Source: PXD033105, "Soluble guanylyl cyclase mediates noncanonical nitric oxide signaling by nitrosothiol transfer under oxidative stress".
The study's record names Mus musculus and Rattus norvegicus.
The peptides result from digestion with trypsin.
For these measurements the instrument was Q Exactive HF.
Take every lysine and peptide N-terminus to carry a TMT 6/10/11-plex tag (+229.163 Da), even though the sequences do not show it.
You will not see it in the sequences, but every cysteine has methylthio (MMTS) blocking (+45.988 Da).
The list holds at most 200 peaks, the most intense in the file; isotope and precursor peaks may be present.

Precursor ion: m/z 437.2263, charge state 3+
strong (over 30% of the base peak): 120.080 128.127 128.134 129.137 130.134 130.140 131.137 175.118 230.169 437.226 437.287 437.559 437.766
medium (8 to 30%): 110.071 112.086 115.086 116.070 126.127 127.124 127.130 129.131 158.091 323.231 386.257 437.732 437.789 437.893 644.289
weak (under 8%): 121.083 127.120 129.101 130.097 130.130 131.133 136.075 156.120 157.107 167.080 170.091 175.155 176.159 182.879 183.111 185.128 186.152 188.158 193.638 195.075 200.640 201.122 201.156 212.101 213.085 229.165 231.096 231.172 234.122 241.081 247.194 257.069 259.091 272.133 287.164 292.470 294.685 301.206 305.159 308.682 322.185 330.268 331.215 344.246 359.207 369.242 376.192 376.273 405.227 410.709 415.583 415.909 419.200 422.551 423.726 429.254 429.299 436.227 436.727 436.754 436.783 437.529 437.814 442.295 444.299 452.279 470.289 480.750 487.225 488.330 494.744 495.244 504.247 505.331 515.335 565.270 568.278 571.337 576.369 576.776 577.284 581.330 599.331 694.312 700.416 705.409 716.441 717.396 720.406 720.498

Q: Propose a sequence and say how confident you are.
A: RTEEENFR 0.95

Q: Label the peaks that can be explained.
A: 175.118 -> y(1), 322.185 -> y(2), 565.270 -> y(4), 694.312 -> y(5), 193.638 -> b(1)^2, 308.682 -> b(3)^2, 494.744 -> b(6)^2, 568.278 -> b(7)^2, 157.107 -> y(1)-H2O, 158.091 -> y(1)-NH3, 305.159 -> y(2)-NH3, 419.200 -> y(3)-NH3, 470.289 -> b(2)-NH3, 599.331 -> b(3)-NH3, 437.226 -> prec^3, 112.086 -> imm. R-NH3, 120.080 -> imm. F, 230.169 -> tag ion, 126.127 -> reporter, 127.120 -> reporter, 127.124 -> reporter, 127.130 -> reporter, 128.127 -> reporter, 128.134 -> reporter, 129.131 -> reporter, 129.137 -> reporter, 130.130 -> reporter, 130.134 -> reporter, 130.140 -> reporter, 131.133 -> reporter, 131.137 -> reporter, 121.083 -> imm. F+i, 231.172 -> tag ion+i, 437.559 -> prec^3+i, 495.244 -> b(6)^2+i

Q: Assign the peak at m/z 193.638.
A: Peak m/z 193.638 -> b(1)^2: the first residue (R), charge 2+.

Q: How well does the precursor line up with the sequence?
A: The deviation from the calculated m/z of 437.2281 is -4.2 ppm.